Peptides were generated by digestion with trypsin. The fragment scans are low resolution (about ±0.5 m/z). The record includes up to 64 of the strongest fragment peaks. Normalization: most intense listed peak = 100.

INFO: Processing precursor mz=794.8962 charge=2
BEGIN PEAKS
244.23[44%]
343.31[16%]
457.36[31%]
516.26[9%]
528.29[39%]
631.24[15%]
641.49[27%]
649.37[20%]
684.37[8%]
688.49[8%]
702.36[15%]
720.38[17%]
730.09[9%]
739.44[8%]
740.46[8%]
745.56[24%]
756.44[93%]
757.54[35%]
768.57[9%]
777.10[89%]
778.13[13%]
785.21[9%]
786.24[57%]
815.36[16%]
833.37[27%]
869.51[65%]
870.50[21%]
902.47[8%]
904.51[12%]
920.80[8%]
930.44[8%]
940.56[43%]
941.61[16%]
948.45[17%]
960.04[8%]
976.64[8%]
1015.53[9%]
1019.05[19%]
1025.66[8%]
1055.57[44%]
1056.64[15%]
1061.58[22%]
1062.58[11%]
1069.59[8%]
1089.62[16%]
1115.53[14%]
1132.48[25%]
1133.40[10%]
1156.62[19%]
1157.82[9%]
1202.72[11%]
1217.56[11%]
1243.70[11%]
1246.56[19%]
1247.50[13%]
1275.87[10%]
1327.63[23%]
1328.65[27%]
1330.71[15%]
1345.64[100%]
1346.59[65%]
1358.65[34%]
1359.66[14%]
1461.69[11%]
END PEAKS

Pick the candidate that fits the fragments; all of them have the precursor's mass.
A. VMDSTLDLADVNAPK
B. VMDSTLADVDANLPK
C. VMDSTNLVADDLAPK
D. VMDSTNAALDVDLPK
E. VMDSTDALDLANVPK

Option E.

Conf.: 99%
Labelled peaks:
244.23: y2
343.31: y3
457.36: y4
528.29: y5
641.49: y6
756.44: y7
869.51: y8
940.56: y9
1055.57: y10
1156.62: y11
1243.70: y12
1358.65: y13
745.56: y14++
649.37: b6
720.38: b7
833.37: b8
948.45: b9
1061.58: b10
1132.48: b11
1246.56: b12
1345.64: b13
739.44: y7-NH3
516.26: b5-H2O
631.24: b6-H2O
702.36: b7-H2O
815.36: b8-H2O
930.44: b9-H2O
1327.63: b13-H2O
1328.65: b13-NH3
786.24: prec-H2O++
757.54: y7 13C
870.50: y8 13C
941.61: y9 13C
1056.64: y10 13C
1062.58: b10 13C
1133.40: b11 13C
1247.50: b12 13C
1346.59: b13 13C
1359.66: y13 13C